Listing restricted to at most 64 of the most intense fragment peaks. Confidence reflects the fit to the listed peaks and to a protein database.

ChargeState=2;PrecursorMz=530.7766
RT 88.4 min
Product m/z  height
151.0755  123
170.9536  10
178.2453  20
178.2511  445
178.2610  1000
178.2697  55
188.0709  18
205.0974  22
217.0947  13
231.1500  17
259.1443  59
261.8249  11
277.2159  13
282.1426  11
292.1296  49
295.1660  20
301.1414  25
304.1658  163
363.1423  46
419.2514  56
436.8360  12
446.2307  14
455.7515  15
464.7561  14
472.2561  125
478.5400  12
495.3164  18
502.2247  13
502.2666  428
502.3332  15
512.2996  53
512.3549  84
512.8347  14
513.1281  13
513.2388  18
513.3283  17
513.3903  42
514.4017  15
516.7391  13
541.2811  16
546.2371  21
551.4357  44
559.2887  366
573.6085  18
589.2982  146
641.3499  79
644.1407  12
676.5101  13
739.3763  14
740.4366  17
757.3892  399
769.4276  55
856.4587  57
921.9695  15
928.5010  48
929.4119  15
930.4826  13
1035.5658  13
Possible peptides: {"GVFPASPLSW": "99%"}
Modified residues: none | Chemical formula: C52H73N11O13 | Precursor mass error: -0.3 ppm | Cleavages seen: 5 of 9 | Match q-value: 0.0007
Identified fragments: y1 = 205.0974; y2 = 292.1296; y4 = 502.2666; y5 = 589.2982; y7 = 757.3892; b3 = 304.1658; b5 = 472.2561; b6 = 559.2887; b8 = 769.4276; b9 = 856.4587; y7-H2O = 739.3763; b6-H2O = 541.2811

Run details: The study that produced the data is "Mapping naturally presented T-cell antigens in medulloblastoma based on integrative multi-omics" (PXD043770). Sample organism: Homo sapiens. Experimental condition: material: brain tumor tissue; clinical group: medulloblastoma; extract: HLA class I immunoprecipitation (W6/32). No protease was added before measurement. Spectra from Orbitrap Fusion Lumos, fragmentation method CID.